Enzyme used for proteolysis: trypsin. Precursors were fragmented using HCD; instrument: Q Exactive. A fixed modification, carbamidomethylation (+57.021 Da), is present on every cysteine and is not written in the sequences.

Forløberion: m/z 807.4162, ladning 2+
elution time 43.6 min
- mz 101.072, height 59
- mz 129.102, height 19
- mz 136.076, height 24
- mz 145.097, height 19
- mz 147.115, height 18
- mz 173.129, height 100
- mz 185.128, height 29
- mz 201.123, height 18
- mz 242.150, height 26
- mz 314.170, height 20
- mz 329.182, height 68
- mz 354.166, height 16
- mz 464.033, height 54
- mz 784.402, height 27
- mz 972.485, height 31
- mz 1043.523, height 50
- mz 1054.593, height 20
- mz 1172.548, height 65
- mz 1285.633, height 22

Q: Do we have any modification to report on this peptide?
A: Yes: a heavy SILAC label on R14.

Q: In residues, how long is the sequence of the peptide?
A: The peptide is 14 residues long.

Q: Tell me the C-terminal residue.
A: R, that is, arginine.

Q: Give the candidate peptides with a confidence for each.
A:
- TVQIEASTVEIEER[Label:13C(6)15N(4)] - firm

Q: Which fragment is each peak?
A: 101.072 = imm(Q) | 173.129 = a2 | 185.128 = y1 | 201.123 = b2 | 242.150 = QI internal | 314.170 = y2 | 329.182 = b3 | 784.402 = y6 | 972.485 = y8 | 1043.523 = y9 | 1172.548 = y10 | 1285.633 = y11

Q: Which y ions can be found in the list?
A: y1, y2, y6, y8, y9, y10 and y11.

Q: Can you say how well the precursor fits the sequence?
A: That is an error of -0.3 ppm, since the calculated m/z is 807.4165.